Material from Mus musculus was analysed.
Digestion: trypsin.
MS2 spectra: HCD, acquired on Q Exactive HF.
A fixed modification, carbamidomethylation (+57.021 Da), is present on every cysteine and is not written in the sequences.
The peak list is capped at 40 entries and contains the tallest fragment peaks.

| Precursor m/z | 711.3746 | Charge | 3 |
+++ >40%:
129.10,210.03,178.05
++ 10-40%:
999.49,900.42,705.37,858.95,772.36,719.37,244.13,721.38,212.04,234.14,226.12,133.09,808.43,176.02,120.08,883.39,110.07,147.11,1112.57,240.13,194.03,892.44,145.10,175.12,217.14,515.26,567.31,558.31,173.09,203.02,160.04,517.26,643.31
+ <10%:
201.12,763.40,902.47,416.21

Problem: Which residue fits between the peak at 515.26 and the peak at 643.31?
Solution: For a gap of 128.05, the match is glutamine (Q), with residue mass 128.06.

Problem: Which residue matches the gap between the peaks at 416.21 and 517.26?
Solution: Gap: 101.05 | Match: threonine (T) | Residue mass: 101.05

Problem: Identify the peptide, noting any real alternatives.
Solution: ATDKTFVEKLVQEQGSHSK, probability 99%

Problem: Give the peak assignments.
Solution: 110.07 -> imm H, 120.08 -> imm F, 129.10 -> y1-H2O, 145.10 -> a2, 147.11 -> y1, 173.09 -> b2, 234.14 -> y2, 244.13 -> internal DK, 416.21 -> b4, 515.26 -> y5, 517.26 -> b5, 558.31 -> b10-H2O(2+), 567.31 -> b10(2+), 643.31 -> y6, 705.37 -> p-H2O(3+), 763.40 -> b7, 772.36 -> y7, 808.43 -> y14(2+), 858.95 -> y15(2+), 883.39 -> y8-NH3, 892.44 -> b8, 900.42 -> y8, 999.49 -> y9, 1112.57 -> y10

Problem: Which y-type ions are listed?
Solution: y1, y2, y5, y6, y7, y8, y9, y10, y14 and y15.

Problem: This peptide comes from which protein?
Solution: Myosin-10 (Myh10, Q61879), residues 544 to 562.